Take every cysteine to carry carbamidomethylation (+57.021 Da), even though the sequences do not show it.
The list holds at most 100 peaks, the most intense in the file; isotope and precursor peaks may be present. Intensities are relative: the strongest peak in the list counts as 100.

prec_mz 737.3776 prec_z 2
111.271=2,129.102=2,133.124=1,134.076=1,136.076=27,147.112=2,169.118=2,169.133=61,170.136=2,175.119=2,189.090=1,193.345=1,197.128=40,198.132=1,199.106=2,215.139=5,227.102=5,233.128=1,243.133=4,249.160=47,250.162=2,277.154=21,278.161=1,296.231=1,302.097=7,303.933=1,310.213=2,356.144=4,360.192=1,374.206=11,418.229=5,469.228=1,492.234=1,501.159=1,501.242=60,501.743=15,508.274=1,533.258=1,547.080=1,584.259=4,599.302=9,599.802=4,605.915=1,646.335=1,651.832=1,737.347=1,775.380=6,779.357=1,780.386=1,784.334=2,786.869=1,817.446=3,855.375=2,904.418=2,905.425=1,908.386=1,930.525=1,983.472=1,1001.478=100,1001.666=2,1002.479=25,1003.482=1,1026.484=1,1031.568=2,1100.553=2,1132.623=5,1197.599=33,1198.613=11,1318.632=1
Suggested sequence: YLPVPEELDEAAK, 0.99
Modified residues: none
Error: +0.5 ppm
From protein: HPr kinase/phosphorylase (hprK, A0A3Q8CSG7)
Protein positions: 94-106
Species: Liquorilactobacillus hordei
Order not shown by the fragments: Y1-L2, E10-A12
Explained peaks: 129.102 y1-H2O, 136.076 Y immonium, 147.112 y1, 169.133 PV-CO internal, 170.136 PV-CO internal isotope, 197.128 PV internal, 198.132 PV internal isotope, 199.106 PE-CO internal, 215.139 EL-CO internal, 227.102 PE internal, 243.133 EL internal, 249.160 a2, 250.162 a2 isotope, 277.154 b2, 278.161 b2 isotope, 310.213 LPV internal, 356.144 PEE internal, 374.206 b3, 418.229 y4, 469.228 PEEL internal, 492.234 y9-H2O++, 501.242 y9++, 501.743 y9++ isotope, 533.258 y5, 584.259 PEELD internal, 599.302 y11++, 599.802 y11++ isotope, 646.335 y6, 775.380 y7, 904.418 y8, 905.425 y8 isotope, 983.472 y9-H2O, 1001.478 y9, 1002.479 y9 isotope, 1003.482 y9 2nd isotope, 1100.553 y10, 1197.599 y11, 1198.613 y11 isotope

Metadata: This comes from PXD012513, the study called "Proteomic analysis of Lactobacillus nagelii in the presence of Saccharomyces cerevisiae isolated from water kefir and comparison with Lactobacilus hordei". Recorded for this sample: organism: Liquorilactobacillus hordei; strain: TMW 1.1822; material: whole culture cells; treatment: none (single culture); time: 10 hour; medium: water kefir medium. The protease used was trypsin. Setup: Q Exactive HF, HCD.